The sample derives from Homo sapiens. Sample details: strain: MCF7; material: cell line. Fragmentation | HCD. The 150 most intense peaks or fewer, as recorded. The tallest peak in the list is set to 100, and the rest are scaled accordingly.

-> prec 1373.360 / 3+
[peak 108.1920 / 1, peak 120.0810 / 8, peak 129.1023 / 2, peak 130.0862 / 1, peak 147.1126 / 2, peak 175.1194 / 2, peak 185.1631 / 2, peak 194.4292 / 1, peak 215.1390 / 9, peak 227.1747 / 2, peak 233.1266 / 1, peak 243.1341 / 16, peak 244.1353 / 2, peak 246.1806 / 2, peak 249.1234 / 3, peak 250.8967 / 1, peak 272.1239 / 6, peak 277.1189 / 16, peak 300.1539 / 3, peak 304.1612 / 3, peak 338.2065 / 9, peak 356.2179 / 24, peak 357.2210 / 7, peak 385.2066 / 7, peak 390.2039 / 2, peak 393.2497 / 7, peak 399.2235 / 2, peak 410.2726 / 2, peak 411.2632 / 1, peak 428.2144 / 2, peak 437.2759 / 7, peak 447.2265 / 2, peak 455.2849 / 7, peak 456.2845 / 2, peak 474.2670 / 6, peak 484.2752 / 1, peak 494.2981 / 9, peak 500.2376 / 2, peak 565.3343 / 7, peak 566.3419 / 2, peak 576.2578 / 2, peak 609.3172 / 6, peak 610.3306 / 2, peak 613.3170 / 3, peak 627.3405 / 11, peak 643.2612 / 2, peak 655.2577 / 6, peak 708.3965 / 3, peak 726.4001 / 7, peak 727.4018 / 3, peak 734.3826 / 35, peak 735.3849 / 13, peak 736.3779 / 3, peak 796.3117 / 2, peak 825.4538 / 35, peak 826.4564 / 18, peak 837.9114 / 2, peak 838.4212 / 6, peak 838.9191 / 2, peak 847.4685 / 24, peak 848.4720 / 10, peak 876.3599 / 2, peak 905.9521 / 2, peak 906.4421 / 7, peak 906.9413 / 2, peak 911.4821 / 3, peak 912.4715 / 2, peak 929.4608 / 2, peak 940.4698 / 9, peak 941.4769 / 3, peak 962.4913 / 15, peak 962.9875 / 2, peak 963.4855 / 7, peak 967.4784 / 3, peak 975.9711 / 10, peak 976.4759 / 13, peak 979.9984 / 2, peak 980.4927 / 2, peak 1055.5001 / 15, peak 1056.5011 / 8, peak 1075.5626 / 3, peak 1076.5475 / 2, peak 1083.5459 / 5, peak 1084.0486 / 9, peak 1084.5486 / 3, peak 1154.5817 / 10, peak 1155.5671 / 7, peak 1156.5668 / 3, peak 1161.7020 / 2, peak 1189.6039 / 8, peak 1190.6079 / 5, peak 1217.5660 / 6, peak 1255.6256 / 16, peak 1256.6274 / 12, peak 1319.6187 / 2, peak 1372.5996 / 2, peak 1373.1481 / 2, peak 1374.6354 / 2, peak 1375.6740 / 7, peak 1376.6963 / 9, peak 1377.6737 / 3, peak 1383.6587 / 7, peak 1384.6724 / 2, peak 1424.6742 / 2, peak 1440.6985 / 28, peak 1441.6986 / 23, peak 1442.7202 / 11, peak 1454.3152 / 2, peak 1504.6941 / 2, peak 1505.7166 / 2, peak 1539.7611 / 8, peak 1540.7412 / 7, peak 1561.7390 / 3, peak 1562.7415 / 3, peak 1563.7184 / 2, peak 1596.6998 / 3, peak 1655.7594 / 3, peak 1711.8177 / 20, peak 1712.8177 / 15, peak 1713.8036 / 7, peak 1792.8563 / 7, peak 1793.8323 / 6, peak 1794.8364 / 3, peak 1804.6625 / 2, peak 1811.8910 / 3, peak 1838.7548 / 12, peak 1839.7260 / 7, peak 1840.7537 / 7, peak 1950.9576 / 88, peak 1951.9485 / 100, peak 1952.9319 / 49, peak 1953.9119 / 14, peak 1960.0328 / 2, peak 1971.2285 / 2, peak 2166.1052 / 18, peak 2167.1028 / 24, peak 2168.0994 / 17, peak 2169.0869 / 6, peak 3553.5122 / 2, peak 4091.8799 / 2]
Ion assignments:
175.1194  y1
304.1612  y2
474.2670  y4
734.3826  y6
847.4685  y7
962.4913  y8
1075.5626  y9
1189.6039  y10
1375.6740  y12
1504.6941  y13
1561.7390  y14
837.9114  y15²⁺
1950.9576  y17
975.9711  y17²⁺
576.2578  b5
967.4784  y17-NH3²⁺
300.1539  int. LEG
390.2039  int. FEI
120.0810  imm F
735.3849  y6 13C
848.4720  y7 13C
976.4759  y17²⁺ 13C
1190.6079  y10 13C
1562.7415  y14 13C
1951.9485  y17 13C
What it could be: {"[Acetyl]-ALEGYYKDKLFDQRELRFEIGEGENLDLPYGLER": "good"}
Modifications: acetylation on the N-terminus
Theoretical neutral mass: 4117.0433 Da
Matched intensity: 33%
Cleavages seen: 14 of 33
Neutral mass: 4117.058 Da
Order taken from the database: A1-Y5, Y6-R17, F18-E19, G23-E24, P29-Y30, G31-L32